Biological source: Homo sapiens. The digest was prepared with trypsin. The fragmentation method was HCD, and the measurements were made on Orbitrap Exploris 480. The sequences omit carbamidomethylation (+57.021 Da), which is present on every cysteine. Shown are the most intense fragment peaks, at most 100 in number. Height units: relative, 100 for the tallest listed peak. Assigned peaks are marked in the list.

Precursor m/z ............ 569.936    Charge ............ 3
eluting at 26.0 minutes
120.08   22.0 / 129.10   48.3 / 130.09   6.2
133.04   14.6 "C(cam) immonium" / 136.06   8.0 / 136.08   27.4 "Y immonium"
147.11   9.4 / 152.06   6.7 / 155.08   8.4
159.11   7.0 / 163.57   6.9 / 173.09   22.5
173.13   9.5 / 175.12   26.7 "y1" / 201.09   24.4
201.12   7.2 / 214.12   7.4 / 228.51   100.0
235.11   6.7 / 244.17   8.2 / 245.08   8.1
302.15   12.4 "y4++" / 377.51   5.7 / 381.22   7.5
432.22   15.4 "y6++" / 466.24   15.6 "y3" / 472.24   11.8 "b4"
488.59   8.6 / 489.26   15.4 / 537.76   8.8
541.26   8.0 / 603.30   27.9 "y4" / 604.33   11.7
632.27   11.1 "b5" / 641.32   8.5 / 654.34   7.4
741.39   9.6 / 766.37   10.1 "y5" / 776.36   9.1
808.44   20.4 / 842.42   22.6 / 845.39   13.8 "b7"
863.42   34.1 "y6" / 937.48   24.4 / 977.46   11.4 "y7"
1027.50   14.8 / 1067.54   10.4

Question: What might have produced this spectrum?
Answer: KDEVCVNPYHYQR 99%

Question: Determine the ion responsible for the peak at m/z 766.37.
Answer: The ion observed at m/z 766.37 is y5. It represents the last 5 residues (YHYQR), charge 1+.

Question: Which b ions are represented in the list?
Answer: b4, b5 and b7.

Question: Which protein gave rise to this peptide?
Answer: Mothers against decapentaplegic homolog 2 (SMAD2, Q15796), residues 157 to 169; number of other genes with the same peptide: 1.

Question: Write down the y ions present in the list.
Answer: y1, y3, y4, y5, y6 and y7.